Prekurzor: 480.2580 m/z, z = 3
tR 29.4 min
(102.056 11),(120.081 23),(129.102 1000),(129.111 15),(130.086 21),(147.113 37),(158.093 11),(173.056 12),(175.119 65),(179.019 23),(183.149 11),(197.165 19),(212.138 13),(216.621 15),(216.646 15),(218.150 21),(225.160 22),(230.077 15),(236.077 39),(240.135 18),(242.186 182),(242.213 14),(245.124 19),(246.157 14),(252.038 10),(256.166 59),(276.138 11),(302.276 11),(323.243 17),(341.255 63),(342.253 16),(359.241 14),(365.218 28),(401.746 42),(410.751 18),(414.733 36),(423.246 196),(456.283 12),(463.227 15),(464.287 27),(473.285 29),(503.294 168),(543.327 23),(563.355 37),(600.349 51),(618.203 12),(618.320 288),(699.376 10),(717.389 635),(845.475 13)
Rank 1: M[+15.9949]KEVDEKVVFAK (strong)
Modifications: oxidation on M1; Calculated monoisotopic mass: 1437.7538 Da; Mass error: -1.1 ppm; Bond coverage: 7 of 11; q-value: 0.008; Protein match: protein disulfide-isomerase (Pdi5, D8LG24); Residues: 80-91; Organism: Ectocarpus siliculosus
Annotation:
(102.056 11) <Imm-E>,(120.081 23) <Imm-F>,(129.102 1000) <y1-H2O>,(129.111 15) <none>,(130.086 21) <y1-NH3>,(147.113 37) <y1>,(158.093 11) <none>,(173.056 12) <none>,(175.119 65) <none>,(179.019 23) <none>,(183.149 11) <none>,(197.165 19) <none>,(212.138 13) <b2-CH4SO>,(216.621 15) <none>,(216.646 15) <none>,(218.150 21) <y2>,(225.160 22) <none>,(230.077 15) <none>,(236.077 39) <none>,(240.135 18) <none>,(242.186 182) <none>,(242.213 14) <none>,(245.124 19) <none>,(246.157 14) <none>,(252.038 10) <none>,(256.166 59) <none>,(276.138 11) <b2>,(302.276 11) <none>,(323.243 17) <none>,(341.255 63) <none>,(342.253 16) <none>,(359.241 14) <none>,(365.218 28) <y3>,(401.746 42) <y7-H2O++>,(410.751 18) <y7++>,(414.733 36) <none>,(423.246 196) <none>,(456.283 12) <none>,(463.227 15) <none>,(464.287 27) <y4>,(473.285 29) <none>,(503.294 168) <none>,(543.327 23) <none>,(563.355 37) <y5>,(600.349 51) <none>,(618.203 12) <none>,(618.320 288) <none>,(699.376 10) <none>,(717.389 635) <none>,(845.475 13) <none>
Another precursor seems to contribute: DGGEGPSLAR, charge 2, m/z 479.73; its peaks: 173.06 = b2 | 175.12 = y1 | 230.08 = b3 | 246.16 = y2 | 359.24 = y3 | 543.33 = y5 | 600.35 = y6

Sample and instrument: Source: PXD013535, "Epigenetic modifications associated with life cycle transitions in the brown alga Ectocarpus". In terms of species, the sample is from Ectocarpus siliculosus. Sample details: strain: Ec32; material: histones from isolated nuclei; extract: acid-extracted histones, SDS-PAGE gel band, protease digest. The proteins had been digested by trypsin. Fragmentation: HCD; instrument: Q Exactive HF-X.